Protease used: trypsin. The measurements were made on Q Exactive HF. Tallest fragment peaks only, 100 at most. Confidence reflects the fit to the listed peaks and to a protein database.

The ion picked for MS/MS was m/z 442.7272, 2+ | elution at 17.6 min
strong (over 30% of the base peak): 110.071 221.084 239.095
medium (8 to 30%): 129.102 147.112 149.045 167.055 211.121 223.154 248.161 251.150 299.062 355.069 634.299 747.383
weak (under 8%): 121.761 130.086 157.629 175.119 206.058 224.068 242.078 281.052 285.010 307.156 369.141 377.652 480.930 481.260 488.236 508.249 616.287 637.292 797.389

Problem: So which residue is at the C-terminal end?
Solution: K = lysine.

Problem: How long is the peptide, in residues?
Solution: Number of residues: 7.

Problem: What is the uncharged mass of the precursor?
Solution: 883.440 Da, obtained as 2 × (m/z − 1.00728).

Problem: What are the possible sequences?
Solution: HIEQETK
Certainty: 0.99
Other possibilities: none close

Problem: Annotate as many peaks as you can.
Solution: {"y1": 147.112, "y2": 248.161, "y5": 634.299, "y6": 747.383, "b2": 251.150, "b4": 508.249, "b5": 637.292, "y1-H2O": 129.102, "y1-NH3": 130.086, "y4-NH3": 488.236, "y5-H2O": 616.287, "a2": 223.154, "immonium H": 110.071}

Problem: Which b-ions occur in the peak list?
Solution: b2, b4 and b5.

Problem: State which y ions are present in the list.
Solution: y1, y2, y5 and y6.